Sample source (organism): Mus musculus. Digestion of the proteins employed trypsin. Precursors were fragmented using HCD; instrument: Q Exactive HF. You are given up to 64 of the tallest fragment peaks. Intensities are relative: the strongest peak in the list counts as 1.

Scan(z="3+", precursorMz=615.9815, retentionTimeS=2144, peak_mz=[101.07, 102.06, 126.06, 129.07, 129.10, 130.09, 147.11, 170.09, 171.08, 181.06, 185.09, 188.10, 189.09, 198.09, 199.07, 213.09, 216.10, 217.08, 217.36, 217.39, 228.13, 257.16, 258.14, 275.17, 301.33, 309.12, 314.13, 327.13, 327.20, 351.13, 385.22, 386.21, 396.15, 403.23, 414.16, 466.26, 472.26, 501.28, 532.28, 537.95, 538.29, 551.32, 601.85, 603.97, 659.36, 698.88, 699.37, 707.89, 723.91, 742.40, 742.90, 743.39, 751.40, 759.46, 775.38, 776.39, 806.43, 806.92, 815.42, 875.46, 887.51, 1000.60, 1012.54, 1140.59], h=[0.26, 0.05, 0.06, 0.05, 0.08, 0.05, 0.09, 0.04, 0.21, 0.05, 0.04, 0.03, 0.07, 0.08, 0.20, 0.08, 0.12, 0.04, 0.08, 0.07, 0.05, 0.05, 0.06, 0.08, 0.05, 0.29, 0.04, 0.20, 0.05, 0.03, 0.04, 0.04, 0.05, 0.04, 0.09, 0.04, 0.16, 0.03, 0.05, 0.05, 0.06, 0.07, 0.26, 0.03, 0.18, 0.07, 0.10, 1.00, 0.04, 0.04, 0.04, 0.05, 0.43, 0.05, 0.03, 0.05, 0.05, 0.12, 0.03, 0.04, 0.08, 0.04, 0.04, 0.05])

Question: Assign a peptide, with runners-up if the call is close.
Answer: ESQSPDTTIQRTVQQK
ID confidence: confident, 99%

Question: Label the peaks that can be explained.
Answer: 101.07 -> immonium Q | 102.06 -> a1 | 129.10 -> y1-H2O | 130.09 -> y1-NH3 | 147.11 -> y1 | 185.09 -> internal-SP | 188.10 -> internal-SQ-CO | 189.09 -> a2 | 198.09 -> internal-SQ-H2O | 199.07 -> b2-H2O | 213.09 -> internal-PD | 216.10 -> internal-SQ | 217.08 -> b2 | 228.13 -> internal-VQ | 257.16 -> y2-H2O | 258.14 -> y2-NH3 | 275.17 -> y2 | 314.13 -> internal-PDT | 327.13 -> b3-H2O | 385.22 -> y3-H2O | 386.21 -> y3-NH3 | 403.23 -> y3 | 414.16 -> b4-H2O | 551.32 -> y9^2 | 601.85 -> y10^2 | 659.36 -> y11^2 | 698.88 -> y12-H2O^2 | 699.37 -> y12-NH3^2 | 707.89 -> y12^2 | 742.40 -> y13-H2O^2 | 742.90 -> y13-H2O^2 M+1 | 751.40 -> y13^2 | 806.43 -> y14-H2O^2 | 806.92 -> y14-NH3^2 | 887.51 -> y7 | 1000.60 -> y8